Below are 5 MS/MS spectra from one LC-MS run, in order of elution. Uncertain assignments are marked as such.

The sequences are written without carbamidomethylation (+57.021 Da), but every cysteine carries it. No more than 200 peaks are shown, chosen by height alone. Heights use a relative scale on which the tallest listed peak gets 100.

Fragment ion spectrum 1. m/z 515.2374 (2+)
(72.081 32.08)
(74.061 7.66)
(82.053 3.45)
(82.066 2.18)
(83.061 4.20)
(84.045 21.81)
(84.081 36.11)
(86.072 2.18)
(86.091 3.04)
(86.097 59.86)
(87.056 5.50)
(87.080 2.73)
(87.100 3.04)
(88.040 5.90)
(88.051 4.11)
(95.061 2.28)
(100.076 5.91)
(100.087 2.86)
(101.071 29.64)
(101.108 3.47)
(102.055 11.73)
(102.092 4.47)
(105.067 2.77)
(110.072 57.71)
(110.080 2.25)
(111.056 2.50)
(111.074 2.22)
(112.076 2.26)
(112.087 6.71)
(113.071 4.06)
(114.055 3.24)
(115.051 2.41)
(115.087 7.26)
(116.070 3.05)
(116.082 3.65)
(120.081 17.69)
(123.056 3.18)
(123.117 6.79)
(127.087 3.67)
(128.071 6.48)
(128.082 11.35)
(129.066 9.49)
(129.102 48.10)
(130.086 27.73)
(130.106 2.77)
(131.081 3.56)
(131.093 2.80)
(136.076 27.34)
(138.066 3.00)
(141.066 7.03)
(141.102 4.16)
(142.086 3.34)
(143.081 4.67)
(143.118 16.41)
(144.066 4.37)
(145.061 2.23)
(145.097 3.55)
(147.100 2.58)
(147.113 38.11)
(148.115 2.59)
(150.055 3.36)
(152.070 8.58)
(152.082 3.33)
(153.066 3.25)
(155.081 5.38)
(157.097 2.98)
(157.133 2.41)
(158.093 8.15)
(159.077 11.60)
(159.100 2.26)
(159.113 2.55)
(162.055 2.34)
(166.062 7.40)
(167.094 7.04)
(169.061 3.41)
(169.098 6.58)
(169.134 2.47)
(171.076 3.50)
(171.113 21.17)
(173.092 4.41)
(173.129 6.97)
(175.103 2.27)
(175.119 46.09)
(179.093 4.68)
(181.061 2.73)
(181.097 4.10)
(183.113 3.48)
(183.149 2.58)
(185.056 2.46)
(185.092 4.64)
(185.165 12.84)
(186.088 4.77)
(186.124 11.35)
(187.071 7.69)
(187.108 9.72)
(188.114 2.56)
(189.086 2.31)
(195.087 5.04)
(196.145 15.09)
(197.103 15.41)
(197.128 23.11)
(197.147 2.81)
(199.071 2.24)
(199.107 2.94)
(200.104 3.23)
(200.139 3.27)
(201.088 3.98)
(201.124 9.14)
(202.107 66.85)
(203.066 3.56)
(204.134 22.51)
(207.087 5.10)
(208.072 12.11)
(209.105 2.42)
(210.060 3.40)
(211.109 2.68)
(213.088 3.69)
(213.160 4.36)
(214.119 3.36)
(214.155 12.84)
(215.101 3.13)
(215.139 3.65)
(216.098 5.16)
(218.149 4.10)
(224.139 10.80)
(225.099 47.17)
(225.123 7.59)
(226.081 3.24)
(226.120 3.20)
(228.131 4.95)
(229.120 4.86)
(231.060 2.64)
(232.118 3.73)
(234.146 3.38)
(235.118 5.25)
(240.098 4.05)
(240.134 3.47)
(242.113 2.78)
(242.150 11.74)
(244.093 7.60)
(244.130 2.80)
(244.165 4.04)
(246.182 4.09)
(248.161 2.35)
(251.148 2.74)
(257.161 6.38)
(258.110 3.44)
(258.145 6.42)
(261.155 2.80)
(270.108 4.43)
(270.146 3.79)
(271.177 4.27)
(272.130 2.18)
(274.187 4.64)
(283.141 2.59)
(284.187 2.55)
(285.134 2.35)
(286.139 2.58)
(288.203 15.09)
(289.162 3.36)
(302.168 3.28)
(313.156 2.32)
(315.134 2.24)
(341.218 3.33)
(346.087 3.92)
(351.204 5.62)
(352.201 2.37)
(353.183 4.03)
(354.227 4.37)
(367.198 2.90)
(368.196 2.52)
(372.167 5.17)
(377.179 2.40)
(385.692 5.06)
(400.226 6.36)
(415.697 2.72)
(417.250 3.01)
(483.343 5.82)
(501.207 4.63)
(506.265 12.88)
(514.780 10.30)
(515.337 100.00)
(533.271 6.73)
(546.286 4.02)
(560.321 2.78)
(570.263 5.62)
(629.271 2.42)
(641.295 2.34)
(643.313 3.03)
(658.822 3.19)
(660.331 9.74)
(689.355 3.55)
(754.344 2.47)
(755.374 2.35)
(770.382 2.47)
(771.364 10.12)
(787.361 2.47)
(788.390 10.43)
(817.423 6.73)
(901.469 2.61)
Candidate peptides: no peptide assigned

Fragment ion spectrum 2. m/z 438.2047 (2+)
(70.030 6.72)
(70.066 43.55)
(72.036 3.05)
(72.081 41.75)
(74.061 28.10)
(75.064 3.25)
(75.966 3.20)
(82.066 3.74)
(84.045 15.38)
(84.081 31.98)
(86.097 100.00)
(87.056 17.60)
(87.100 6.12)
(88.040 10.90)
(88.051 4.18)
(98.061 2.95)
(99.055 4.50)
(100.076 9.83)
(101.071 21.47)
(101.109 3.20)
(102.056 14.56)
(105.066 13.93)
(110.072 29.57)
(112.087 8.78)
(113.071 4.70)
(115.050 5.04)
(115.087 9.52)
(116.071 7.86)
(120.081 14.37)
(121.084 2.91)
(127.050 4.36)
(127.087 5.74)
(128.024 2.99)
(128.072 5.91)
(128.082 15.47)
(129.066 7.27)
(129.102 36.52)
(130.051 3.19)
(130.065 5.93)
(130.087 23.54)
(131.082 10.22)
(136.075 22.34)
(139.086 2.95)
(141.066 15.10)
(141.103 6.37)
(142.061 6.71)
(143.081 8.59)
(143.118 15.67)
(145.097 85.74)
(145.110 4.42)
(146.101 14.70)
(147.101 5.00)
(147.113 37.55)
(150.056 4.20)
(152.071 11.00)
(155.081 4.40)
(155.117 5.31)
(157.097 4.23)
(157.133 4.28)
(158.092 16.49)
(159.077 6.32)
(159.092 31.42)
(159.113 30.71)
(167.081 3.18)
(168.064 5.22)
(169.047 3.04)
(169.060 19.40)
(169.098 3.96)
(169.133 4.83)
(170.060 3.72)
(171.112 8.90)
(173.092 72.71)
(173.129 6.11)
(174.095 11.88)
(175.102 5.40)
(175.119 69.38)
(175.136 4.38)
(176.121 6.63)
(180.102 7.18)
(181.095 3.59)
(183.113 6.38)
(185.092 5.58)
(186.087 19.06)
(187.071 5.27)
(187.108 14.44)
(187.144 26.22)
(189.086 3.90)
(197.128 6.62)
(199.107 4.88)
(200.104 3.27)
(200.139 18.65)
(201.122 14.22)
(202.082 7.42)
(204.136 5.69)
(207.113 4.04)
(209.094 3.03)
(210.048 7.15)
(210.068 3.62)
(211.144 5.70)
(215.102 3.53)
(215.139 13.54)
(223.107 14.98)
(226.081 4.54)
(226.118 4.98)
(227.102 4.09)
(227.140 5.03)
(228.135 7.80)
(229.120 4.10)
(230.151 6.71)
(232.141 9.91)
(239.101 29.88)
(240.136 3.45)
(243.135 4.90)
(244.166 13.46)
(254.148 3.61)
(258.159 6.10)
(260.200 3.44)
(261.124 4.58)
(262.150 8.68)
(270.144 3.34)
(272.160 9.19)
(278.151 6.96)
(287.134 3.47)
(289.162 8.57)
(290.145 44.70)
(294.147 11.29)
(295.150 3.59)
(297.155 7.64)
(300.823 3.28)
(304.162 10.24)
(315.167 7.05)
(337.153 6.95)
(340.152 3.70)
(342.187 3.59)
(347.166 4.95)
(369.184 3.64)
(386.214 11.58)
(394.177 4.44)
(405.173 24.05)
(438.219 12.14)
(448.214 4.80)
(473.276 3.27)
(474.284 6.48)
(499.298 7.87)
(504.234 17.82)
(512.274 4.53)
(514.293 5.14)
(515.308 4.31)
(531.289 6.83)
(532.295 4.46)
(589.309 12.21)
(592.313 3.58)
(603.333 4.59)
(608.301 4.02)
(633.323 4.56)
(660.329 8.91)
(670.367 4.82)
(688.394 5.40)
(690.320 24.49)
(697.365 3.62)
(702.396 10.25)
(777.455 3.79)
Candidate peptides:
#1 ANWVDDR (75%)
What each peak is:
175.12 → y(1)
290.15 → y(2)
72.08 → imm. V
159.09 → imm. W
690.32 → y(5)
405.17 → y(3)
169.06 → b(2)-NH3
186.09 → b(2)
87.06 → imm. N
158.09 → a(2)
88.04 → imm. D
112.09 → imm. R-NH3
337.15 → y(5)-NH3(2+)
176.12 → y(1) M+1

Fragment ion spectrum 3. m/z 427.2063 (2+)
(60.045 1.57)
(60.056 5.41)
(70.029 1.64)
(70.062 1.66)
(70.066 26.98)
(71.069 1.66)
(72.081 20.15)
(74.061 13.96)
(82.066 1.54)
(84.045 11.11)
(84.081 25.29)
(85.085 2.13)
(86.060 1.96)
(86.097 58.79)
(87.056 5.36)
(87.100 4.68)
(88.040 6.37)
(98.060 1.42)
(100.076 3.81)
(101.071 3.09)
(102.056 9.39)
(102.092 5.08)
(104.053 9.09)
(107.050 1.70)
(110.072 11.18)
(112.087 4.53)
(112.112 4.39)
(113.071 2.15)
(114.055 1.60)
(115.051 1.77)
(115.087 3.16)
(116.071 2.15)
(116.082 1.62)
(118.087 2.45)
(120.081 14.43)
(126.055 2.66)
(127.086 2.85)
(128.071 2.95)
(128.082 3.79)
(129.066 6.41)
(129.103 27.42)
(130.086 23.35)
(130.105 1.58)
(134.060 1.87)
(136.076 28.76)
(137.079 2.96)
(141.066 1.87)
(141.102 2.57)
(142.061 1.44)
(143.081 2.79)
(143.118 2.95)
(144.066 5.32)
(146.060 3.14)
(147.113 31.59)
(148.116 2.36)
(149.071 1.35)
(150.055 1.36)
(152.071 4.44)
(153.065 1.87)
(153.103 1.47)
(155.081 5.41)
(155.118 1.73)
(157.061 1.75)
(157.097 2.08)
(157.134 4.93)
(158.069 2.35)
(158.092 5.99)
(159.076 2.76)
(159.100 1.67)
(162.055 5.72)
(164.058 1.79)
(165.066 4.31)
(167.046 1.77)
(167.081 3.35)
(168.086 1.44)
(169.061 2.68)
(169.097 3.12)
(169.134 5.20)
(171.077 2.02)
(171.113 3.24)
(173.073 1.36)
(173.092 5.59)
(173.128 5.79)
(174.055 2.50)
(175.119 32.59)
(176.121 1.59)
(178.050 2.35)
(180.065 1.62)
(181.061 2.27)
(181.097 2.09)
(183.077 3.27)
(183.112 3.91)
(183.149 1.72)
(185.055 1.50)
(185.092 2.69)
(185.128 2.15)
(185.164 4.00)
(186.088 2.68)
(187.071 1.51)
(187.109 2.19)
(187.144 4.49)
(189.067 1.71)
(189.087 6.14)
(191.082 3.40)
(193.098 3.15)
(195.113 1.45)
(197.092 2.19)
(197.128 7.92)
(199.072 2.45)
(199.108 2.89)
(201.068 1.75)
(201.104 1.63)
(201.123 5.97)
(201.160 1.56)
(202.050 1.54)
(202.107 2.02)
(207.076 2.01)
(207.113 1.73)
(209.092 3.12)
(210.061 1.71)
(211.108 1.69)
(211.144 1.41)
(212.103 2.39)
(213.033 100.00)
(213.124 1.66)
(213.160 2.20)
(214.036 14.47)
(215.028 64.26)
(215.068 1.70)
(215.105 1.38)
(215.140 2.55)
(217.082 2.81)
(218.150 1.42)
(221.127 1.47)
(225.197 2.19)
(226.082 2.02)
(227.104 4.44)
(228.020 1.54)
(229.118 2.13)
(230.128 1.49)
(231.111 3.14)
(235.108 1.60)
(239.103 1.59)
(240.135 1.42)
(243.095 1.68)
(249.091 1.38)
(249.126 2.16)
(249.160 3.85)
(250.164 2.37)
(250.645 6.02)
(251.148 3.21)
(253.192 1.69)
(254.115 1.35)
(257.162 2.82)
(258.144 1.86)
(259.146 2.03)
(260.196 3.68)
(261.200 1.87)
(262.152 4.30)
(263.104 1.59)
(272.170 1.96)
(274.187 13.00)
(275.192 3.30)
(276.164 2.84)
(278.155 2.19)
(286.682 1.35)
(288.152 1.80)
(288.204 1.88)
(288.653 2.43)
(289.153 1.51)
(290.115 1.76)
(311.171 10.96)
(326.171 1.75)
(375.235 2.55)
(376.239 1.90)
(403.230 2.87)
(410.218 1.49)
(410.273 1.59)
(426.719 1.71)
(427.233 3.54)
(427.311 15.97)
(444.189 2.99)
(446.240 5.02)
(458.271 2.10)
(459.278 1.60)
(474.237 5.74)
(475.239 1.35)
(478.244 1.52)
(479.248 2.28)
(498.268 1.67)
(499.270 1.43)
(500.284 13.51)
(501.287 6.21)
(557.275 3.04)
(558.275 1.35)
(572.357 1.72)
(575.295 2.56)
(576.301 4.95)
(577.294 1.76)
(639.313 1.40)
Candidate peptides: unassigned

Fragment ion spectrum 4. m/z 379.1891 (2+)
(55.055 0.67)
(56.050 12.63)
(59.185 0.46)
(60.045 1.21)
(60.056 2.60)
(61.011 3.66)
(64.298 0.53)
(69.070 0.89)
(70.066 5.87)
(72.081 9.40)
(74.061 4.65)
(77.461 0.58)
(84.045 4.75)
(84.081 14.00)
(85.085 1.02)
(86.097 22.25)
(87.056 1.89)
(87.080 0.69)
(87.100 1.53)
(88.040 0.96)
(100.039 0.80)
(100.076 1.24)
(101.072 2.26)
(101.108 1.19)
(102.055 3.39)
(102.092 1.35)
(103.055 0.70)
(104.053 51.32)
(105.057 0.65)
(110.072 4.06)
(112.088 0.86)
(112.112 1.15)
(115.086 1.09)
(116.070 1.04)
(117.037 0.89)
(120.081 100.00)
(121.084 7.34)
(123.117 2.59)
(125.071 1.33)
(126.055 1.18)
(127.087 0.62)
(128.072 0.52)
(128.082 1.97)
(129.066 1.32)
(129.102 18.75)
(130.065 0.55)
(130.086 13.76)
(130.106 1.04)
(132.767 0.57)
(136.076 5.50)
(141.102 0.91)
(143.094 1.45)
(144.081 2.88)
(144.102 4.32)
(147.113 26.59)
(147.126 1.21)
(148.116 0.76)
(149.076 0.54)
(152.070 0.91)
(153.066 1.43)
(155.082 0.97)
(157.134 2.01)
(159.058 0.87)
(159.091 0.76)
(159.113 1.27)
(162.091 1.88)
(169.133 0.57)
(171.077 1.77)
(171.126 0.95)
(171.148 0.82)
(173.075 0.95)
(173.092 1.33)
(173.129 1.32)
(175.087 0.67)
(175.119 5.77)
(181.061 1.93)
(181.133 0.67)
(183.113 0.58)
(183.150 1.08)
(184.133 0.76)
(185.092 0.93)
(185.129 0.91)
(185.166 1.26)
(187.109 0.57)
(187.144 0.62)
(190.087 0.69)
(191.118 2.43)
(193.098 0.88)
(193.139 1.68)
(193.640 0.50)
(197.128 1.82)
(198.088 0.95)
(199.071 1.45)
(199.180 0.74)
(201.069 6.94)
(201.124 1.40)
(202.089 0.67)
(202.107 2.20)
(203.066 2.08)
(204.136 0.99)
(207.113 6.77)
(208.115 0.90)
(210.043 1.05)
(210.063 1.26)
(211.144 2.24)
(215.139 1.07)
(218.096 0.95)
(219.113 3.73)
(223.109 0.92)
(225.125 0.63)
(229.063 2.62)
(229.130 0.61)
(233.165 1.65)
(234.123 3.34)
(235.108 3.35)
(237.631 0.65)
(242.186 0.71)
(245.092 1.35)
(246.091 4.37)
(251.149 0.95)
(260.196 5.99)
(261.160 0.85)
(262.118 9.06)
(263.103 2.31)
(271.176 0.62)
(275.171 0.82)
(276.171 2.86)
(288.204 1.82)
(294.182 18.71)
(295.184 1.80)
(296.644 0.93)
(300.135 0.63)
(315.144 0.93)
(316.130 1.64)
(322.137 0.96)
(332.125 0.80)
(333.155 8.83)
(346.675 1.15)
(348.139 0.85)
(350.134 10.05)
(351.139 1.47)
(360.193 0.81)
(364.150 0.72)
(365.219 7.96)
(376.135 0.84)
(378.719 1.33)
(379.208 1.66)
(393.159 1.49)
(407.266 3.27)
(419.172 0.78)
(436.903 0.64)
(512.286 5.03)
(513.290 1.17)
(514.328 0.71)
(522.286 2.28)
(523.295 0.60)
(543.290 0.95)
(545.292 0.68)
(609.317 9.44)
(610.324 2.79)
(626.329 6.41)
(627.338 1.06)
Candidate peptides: unknown

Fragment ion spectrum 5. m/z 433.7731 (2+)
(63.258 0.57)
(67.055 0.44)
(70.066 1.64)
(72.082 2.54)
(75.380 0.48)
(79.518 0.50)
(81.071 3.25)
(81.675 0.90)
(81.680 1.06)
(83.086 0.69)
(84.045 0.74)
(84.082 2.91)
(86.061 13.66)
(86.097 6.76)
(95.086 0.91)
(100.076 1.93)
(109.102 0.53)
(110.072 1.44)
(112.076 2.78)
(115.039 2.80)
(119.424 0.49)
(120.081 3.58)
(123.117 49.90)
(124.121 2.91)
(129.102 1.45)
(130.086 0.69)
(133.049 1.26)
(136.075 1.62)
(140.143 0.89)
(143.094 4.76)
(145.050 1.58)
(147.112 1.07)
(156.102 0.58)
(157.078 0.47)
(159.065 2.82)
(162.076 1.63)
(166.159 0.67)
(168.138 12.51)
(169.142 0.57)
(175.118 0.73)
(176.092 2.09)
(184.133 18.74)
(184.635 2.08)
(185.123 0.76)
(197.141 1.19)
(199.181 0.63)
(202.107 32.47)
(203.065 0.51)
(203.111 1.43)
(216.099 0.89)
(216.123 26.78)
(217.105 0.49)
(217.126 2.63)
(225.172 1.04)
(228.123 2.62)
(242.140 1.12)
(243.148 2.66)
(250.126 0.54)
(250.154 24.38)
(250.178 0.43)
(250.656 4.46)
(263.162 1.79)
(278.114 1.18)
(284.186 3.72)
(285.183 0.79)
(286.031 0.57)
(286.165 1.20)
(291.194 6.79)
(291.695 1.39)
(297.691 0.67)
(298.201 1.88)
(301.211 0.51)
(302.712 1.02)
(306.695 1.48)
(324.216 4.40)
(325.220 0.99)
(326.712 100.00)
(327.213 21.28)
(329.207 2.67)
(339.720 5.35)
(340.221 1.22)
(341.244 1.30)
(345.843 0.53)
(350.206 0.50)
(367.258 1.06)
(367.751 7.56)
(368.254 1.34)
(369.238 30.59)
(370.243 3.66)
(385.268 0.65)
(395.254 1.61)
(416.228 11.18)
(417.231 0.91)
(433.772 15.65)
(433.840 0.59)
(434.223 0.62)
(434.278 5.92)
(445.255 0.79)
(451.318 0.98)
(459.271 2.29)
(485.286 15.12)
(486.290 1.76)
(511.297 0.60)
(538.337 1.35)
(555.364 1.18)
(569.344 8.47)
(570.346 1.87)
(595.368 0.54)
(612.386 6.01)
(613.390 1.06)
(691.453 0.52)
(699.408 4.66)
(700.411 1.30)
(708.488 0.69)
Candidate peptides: no peptide assigned

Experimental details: The study covers Caenorhabditis elegans and Homo sapiens. Digestion: trypsin. How were the spectra acquired? On Q Exactive HF, using HCD.